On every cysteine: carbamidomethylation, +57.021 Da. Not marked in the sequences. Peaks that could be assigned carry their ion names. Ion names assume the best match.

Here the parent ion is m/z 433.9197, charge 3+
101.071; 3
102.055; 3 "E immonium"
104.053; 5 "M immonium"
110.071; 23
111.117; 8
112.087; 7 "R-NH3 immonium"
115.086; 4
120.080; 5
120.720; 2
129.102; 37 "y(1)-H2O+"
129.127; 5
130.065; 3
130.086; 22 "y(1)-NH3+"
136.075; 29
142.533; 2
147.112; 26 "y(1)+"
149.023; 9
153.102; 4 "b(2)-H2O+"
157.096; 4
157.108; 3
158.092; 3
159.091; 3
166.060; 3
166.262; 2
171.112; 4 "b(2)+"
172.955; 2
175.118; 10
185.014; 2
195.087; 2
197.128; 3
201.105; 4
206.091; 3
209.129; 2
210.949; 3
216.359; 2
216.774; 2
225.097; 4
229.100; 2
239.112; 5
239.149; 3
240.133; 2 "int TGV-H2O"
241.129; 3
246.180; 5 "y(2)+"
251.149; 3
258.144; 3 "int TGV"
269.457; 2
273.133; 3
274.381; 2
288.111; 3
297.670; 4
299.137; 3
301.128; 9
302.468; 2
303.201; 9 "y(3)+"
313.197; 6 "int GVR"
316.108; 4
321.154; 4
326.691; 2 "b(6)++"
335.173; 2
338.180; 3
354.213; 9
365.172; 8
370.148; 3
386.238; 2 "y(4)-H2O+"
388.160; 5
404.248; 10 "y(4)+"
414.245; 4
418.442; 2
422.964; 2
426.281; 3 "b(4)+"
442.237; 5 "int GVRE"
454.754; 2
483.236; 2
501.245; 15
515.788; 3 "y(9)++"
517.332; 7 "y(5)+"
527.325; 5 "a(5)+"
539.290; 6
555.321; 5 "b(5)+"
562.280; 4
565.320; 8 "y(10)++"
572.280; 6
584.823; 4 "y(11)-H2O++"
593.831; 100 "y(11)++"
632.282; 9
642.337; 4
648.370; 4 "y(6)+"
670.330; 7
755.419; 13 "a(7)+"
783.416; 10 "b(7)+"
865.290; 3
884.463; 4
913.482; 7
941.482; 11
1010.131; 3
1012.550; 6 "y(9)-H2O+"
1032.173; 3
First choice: IGVREPMLTGVK (prob. 0.99)
Calculated mass: 1298.7380 Da | Explained intensity: 50% | Cleavages seen: 11 of 11 | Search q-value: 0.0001 | From protein: ATP synthase subunit alpha (Bm13837, A0A0K0IZ73) | Location: 166-177 | Precursor neutral mass: 1298.737 Da

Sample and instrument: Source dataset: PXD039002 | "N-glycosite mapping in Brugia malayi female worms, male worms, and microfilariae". The sample was prepared from Brugia malayi. Experimental condition: material: whole worms; time: adult male; treatment: PNGase F deglycosylation in 18O water; extract: total tryptic peptides (no enrichment). The proteins were cleaved with trypsin. The experiment used Q Exactive as its mass spectrometer.